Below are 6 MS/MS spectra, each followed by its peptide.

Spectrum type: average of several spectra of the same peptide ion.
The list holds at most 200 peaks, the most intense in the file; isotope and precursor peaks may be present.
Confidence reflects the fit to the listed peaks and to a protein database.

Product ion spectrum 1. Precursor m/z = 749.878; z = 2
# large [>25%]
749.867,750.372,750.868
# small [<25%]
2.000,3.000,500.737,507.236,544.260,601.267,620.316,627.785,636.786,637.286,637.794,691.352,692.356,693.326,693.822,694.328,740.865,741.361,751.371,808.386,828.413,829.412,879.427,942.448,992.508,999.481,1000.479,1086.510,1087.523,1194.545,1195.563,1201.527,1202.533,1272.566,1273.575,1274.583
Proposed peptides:
1. LLADSGNHALSDSAK (prob. 99%)
Backbone bonds with an ion: 11 of 14
Peaks accounted for: y5 (507.236) | y12^2+ (601.267) | y6 (620.316) | y13-18^2+ (627.785) | y13^2+ (636.786) | y13^2+ isotope (637.286) | y13^2+ 2nd isotope (637.794) | y7 (691.352) | y7 isotope (692.356) | y14^2+ (693.326) | y14^2+ isotope (693.822) | y14^2+ 2nd isotope (694.328) | parent-18^2+ (740.865) | parent-17^2+ (741.361) | parent^2+ (749.867) | parent^2+ isotope (750.372) | parent^2+ 2nd isotope (750.868) | parent^2+ 3rd isotope (751.371) | b8 (808.386) | y8 (828.413) | y8 isotope (829.412) | b9 (879.427) | y9 (942.448) | b10 (992.508) | y10 (999.481) | y10 isotope (1000.479) | y11 (1086.510) | y11 isotope (1087.523) | b12 (1194.545) | b12 isotope (1195.563) | y12 (1201.527) | y12 isotope (1202.533) | y13 (1272.566) | y13 isotope (1273.575) | y13 2nd isotope (1274.583)

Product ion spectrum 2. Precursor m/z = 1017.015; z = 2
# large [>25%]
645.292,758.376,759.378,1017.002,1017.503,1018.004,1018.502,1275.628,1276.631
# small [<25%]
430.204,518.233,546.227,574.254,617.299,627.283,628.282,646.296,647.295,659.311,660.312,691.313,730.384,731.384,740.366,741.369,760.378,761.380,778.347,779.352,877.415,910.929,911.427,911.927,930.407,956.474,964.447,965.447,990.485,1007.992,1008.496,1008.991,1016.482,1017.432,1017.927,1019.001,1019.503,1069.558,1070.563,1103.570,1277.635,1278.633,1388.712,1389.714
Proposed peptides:
1. LVGC(+57.02)GSAIPTLSVSNDDLSK (prob. 99%)
Backbone bonds with an ion: 10 of 19
Peaks accounted for: b4 (430.204) | b6 (574.254) | a7 (617.299) | b7-18 (627.283) | b7-18 isotope (628.282) | b7 (645.292) | b7 isotope (646.296) | b7 2nd isotope (647.295) | y6 (691.313) | y14^2+ (730.384) | b8-18 (740.366) | b8-18 isotope (741.369) | b8 (758.376) | b8 isotope (759.378) | b8 2nd isotope (760.378) | b8 3rd isotope (761.380) | y7 (778.347) | y7 isotope (779.352) | y8 (877.415) | y18^2+ (910.929) | y18^2+ isotope (911.427) | y18^2+ 2nd isotope (911.927) | b10 (956.474) | y9 (964.447) | y9 isotope (965.447) | parent-18^2+ (1007.992) | parent-17^2+ (1008.496) | parent-17^2+ isotope (1008.991) | parent^2+ (1017.002) | parent^2+ isotope (1017.503) | parent^2+ 2nd isotope (1018.004) | parent^2+ 3rd isotope (1018.502) | b11 (1069.558) | b11 isotope (1070.563) | y12 (1275.628) | y12 isotope (1276.631) | y12 2nd isotope (1277.635) | y12 3rd isotope (1278.633) | y13 (1388.712) | y13 isotope (1389.714)

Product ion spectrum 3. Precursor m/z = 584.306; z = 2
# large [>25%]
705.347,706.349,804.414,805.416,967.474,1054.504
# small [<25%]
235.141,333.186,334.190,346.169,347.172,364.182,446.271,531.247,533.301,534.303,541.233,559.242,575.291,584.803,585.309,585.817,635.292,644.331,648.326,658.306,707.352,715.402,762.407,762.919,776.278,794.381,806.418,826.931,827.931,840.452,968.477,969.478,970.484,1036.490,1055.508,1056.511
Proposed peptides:
1. LSYVGDSLWK (prob. 99%)
Backbone bonds with an ion: 8 of 9
Peaks accounted for: y2 (333.186) | y2 isotope (334.190) | b3-18 (346.169) | b3-18 isotope (347.172) | b3 (364.182) | y3 (446.271) | y4 (533.301) | y4 isotope (534.303) | parent-18^2+ (575.291) | b6 (635.292) | y5 (648.326) | y6 (705.347) | y6 isotope (706.349) | y6 2nd isotope (707.352) | y7 (804.414) | y7 isotope (805.416) | y7 2nd isotope (806.418) | y8 (967.474) | y8 isotope (968.477) | y8 2nd isotope (969.478) | y8 3rd isotope (970.484) | y9-18 (1036.490) | y9 (1054.504) | y9 isotope (1055.508) | y9 2nd isotope (1056.511)

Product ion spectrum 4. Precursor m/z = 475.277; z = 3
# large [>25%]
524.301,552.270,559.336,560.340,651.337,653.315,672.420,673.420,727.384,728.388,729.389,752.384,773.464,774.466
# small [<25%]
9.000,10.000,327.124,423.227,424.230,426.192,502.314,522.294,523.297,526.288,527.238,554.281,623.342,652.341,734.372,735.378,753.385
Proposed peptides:
1. PKPGGDVTLGELLK (prob. 90%)
Backbone bonds with an ion: 5 of 13; From protein: Phospholipase D alpha 1 (PLD1, Q43270); Taxon: Zea mays
Peaks accounted for: PGGD internal (327.124) | b9-18^2+ (424.230) | PGGDV internal (426.192) | y4 (502.314) | PGGDVT internal (527.238) | b6 (552.270) | y5 (559.336) | y5 isotope (560.340) | a7 (623.342) | b7 (651.337) | b7 isotope (652.341) | y6 (672.420) | y6 isotope (673.420) | b8-18 (734.372) | b8-18 isotope (735.378) | b8 (752.384) | b8 isotope (753.385) | y7 (773.464) | y7 isotope (774.466)

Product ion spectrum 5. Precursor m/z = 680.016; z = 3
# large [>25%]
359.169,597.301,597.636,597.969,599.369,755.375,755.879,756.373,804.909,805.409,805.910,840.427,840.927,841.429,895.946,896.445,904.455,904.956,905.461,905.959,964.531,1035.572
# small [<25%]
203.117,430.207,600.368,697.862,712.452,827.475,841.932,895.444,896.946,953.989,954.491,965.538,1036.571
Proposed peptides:
1. MVQAVDDMLAHDIPELLK (prob. 99%)
Backbone bonds with an ion: 11 of 17
Peaks accounted for: a2 (203.117) | b3 (359.169) | b4 (430.207) | y5 (599.369) | y5 isotope (600.368) | y12^2+ (697.862) | y6 (712.452) | y13^2+ (755.375) | y13^2+ isotope (755.879) | y13^2+ 2nd isotope (756.373) | y14^2+ (804.909) | y14^2+ isotope (805.409) | y14^2+ 2nd isotope (805.910) | y7 (827.475) | y15^2+ (840.427) | y15^2+ isotope (840.927) | y15^2+ 2nd isotope (841.429) | y15^2+ 3rd isotope (841.932) | y16-18^2+ (895.444) | y16-17^2+ (895.946) | y16-17^2+ isotope (896.445) | y16-17^2+ 2nd isotope (896.946) | y16^2+ (904.455) | y16^2+ isotope (904.956) | y16^2+ 2nd isotope (905.461) | y16^2+ 3rd isotope (905.959) | y17^2+ (953.989) | y17^2+ isotope (954.491) | y8 (964.531) | y8 isotope (965.538) | y9 (1035.572) | y9 isotope (1036.571)

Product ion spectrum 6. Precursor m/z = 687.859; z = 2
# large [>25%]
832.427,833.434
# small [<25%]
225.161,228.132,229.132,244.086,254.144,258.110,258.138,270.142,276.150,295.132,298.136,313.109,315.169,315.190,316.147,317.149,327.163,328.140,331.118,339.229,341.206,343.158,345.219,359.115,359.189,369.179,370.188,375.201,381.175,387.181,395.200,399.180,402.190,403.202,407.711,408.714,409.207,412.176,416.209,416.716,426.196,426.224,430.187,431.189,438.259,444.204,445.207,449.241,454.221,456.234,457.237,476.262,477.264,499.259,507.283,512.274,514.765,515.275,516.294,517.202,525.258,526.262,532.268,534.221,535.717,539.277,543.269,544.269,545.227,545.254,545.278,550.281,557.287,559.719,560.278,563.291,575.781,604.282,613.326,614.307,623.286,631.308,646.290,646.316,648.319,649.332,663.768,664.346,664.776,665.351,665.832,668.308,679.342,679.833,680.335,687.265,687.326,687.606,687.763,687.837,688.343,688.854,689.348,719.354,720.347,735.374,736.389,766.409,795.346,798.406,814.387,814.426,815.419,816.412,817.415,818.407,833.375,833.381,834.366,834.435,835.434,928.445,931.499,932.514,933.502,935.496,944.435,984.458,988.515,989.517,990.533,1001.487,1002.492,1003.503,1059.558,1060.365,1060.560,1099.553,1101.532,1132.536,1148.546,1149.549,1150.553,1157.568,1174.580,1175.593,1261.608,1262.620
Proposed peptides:
1. LSDAGVPATSSIEK (prob. 99%)
Backbone bonds with an ion: 11 of 13
Peaks accounted for: AGV internal (228.132) | DAG internal (244.086) | GVP internal (254.144) | y2-18 (258.138) | PAT internal (270.142) | y2 (276.150) | b3-18 (298.136) | b3 (316.147) | b3 isotope (317.149) | SDAG internal (331.118) | DAGV internal (343.158) | y7-18^2+ (359.189) | b4-18 (369.179) | b4 (387.181) | y8-18^2+ (407.711) | a5 (416.209) | y8^2+ (416.716) | b5-18 (426.196) | b5 (444.204) | b5 isotope (445.207) | y9-18^2+ (457.237) | y4 (476.262) | y4 isotope (477.264) | a6 (515.275) | b6-18 (525.258) | b6-18 isotope (526.262) | b6 (543.269) | b6 isotope (544.269) | b6 2nd isotope (545.278) | PATSSI internal (557.287) | y5 (563.291) | y13^2+ (631.308) | y6-18 (646.316) | y6 (664.346) | y6 isotope (665.351) | parent-17^2+ (679.342) | parent-17^2+ isotope (679.833) | parent-17^2+ 2nd isotope (680.335) | y7 (735.374) | y7 isotope (736.389) | y8-18 (814.426) | y8-18 isotope (815.419) | y8 (832.427) | y8 isotope (833.434) | y8 2nd isotope (834.435) | y8 3rd isotope (835.434) | y9 (931.499) | y9 isotope (932.514) | y10 (988.515) | y10 isotope (989.517) | y10 2nd isotope (990.533) | y11 (1059.558) | y11 isotope (1060.560) | b12 (1099.553) | y12-17 (1157.568) | y12 (1174.580) | y12 isotope (1175.593) | y13 (1261.608) | y13 isotope (1262.620)

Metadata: The biological material was derived from Zea mays. Note that fragmentation was by CID.